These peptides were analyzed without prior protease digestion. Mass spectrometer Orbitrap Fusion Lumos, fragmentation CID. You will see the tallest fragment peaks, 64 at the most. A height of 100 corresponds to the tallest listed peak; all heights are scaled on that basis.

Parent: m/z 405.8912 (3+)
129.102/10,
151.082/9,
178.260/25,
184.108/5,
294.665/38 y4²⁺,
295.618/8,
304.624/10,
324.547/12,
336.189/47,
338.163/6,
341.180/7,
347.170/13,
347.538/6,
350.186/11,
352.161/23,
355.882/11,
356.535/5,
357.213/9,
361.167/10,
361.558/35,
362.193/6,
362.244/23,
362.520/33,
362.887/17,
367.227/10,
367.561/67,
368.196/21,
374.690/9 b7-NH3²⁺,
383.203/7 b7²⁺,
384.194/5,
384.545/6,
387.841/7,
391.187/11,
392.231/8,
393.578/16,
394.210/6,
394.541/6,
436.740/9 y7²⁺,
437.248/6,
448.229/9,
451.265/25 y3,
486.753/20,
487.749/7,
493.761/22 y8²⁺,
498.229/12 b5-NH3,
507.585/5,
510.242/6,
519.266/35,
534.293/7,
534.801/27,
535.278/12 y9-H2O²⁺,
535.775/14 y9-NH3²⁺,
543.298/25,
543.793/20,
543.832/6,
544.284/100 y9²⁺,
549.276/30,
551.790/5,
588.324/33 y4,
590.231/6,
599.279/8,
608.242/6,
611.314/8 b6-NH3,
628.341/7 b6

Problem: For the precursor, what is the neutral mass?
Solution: (m/z − 1.00728) × 3 = 1214.652 Da.

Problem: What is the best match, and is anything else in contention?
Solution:
1. KTNNGIHYRL (0.99)

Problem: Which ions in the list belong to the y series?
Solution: y3, y4, y7, y8 and y9.

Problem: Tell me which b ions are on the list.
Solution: b6 and b7.

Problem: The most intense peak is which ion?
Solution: m/z 544.284 is assigned as y9²⁺, that is, the last 9 residues (TNNGIHYRL), charge 2+.

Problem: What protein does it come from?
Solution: Transcription factor COE4 (EBF4, Q9BQW3), residues 104 to 113; the same sequence is also encoded elsewhere (other genes: 1).